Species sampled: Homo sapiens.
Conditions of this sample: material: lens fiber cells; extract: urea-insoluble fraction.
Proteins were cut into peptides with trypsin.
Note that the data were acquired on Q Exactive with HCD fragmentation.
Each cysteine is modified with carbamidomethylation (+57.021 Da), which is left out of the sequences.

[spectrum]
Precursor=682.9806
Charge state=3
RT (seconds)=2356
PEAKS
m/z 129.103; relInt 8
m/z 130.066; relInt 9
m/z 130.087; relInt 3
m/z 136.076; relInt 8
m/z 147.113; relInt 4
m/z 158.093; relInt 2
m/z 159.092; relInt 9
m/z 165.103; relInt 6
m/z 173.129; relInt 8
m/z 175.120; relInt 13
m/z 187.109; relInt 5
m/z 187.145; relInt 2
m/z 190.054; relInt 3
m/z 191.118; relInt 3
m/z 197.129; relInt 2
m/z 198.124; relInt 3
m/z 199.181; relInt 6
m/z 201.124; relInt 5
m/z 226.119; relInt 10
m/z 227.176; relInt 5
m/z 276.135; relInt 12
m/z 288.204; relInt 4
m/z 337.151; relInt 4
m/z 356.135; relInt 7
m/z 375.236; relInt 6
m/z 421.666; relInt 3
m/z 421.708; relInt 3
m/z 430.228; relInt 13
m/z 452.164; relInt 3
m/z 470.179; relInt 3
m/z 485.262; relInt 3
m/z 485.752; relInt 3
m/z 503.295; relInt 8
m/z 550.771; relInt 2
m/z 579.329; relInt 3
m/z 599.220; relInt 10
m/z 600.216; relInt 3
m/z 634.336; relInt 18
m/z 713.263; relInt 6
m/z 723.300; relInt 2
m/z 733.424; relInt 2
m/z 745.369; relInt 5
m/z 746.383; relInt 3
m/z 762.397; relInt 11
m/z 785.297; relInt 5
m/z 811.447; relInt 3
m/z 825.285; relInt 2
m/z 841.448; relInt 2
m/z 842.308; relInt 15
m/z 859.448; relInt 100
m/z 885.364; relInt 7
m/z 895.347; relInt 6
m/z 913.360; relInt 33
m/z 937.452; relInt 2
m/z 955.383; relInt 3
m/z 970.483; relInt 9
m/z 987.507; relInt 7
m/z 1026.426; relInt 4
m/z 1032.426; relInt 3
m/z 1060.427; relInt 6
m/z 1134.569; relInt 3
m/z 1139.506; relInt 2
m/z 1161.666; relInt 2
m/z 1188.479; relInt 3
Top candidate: HW(diox)NEWGAFQPQMQSLR
Probability correct: 0.90
Modified residues: dioxidation on W2
Molecular formula: C91H127N27O26S
Calculated mass: 2045.9166 Da
Share of listed intensity explained: 71%
Cleavages seen: 14 of 15
Source protein: Beta-crystallin B1 (CRYBB1, P53674)
Location: 215-230
Protein's organism: Homo sapiens
Order not fixed by the main ion series: H1-W2
Identified fragments:
175.120: y1 +R
288.204: y2 +L
375.236: y3 +S
503.295: y4 +Q
634.336: y5 +M
762.397: y6 +Q
859.448: y7 +P
430.228: y7++
987.507: y8 +Q
1134.569: y9 +F
356.135: b2 +HW(diox)
470.179: b3 +N
599.220: b4 +E
785.297: b5 +W
421.666: b6++ +G
913.360: b7 +A
1060.427: b8 +F
1188.479: b9 +Q
158.093: y1-NH3
745.369: y6-NH3
970.483: y8-NH3
452.164: b3-H2O
895.347: b7-H2O
885.364: a7
173.129: internal-SL-CO
198.124: internal-QP-CO
201.124: internal-SL
226.119: internal-QP
276.135: internal-FQ
159.092: W immonium